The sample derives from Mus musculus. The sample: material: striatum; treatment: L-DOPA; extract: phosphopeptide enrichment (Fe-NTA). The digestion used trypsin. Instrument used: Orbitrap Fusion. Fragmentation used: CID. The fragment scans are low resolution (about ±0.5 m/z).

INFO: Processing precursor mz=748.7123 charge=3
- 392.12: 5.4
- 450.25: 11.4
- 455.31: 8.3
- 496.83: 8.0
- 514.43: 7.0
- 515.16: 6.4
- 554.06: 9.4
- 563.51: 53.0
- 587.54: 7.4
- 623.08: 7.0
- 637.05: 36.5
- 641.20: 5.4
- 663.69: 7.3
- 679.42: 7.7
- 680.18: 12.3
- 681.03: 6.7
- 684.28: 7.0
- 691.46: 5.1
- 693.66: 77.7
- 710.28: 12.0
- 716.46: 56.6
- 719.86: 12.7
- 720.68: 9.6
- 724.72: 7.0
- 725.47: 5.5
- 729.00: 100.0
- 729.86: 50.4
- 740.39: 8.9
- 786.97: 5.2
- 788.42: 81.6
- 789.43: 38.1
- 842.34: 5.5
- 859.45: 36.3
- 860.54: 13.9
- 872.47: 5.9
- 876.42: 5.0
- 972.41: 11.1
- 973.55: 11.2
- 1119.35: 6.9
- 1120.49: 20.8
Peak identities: 450.25: y4, 691.46: y6 +LQ, 788.42: y7 +P, 859.45: y8 +A, 972.41: y9 +L, 563.51: b7++, 637.05: b8++ +F, 693.66: b9++ +L, 729.00: b10++ +A, 455.31: b2-H2O, 514.43: b7-H3PO4++, 684.28: b9-H2O++, 680.18: b10-H3PO4++, 719.86: b10-H2O++, 716.46: parent-H3PO4+++, 789.43: y7 iso1, 860.54: y8 iso1
Proposed peptide: [TMT6plex]-RSQEVT[Phospho]DFLAPLQTSSR [65%]; [TMT6plex]-RS[Phospho]QEVTDFLAPLQTSSR [20%]
Taxon: Mus musculus